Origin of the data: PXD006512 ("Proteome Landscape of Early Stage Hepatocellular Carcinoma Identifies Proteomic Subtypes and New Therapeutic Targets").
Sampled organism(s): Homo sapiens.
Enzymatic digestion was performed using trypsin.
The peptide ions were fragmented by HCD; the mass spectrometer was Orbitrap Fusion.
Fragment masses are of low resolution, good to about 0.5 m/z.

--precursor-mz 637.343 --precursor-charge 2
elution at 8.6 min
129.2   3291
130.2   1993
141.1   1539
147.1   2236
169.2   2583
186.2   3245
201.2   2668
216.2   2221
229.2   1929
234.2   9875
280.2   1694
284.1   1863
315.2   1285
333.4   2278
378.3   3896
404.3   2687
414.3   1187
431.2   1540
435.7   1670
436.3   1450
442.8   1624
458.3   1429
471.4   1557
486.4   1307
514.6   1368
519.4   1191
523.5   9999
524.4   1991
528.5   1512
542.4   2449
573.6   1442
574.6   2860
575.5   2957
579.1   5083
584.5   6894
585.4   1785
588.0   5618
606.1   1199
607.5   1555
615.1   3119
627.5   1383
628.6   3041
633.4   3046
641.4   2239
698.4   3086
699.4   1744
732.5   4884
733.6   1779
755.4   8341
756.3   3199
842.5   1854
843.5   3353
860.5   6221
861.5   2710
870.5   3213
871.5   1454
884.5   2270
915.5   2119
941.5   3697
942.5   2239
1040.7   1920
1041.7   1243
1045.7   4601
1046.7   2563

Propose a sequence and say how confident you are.
VEK[Carbamidomethyl]QVNDAVSK
Match confidence: very likely

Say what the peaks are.
129.2 y1-H2O | 147.1 y1 | 201.2 a2 | 216.2 y2-H2O | 229.2 b2 | 234.2 y2 | 315.2 y3-H2O | 333.4 y3 | 378.3 b6^2 | 404.3 y4 | 414.3 b3 | 471.4 b8^2 | 519.4 y5 | 523.5 y9^2 | 542.4 b4 | 588.0 y10^2 | 628.6 precursor-H2O^2 | 633.4 y6 | 641.4 b5 | 732.5 y7 | 733.6 y7+i | 755.4 b6 | 756.3 b6+i | 842.5 y8-H2O or a7 | 860.5 y8 | 861.5 y8+i | 870.5 b7 | 871.5 b7+i | 941.5 b8 | 942.5 b8+i | 1040.7 b9 | 1041.7 b9+i | 1045.7 y9 | 1046.7 y9+i

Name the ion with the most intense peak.
m/z 523.5: y9^2, the last 9 residues (KQVNDAVSK), charge 2+.

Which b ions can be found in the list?
b2, b3, b4, b5, b6, b7, b8 and b9.

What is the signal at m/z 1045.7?
The m/z 1045.7 peak is y9, meaning the last 9 residues (KQVNDAVSK), charge 1+.

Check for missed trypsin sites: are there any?
No missed sites.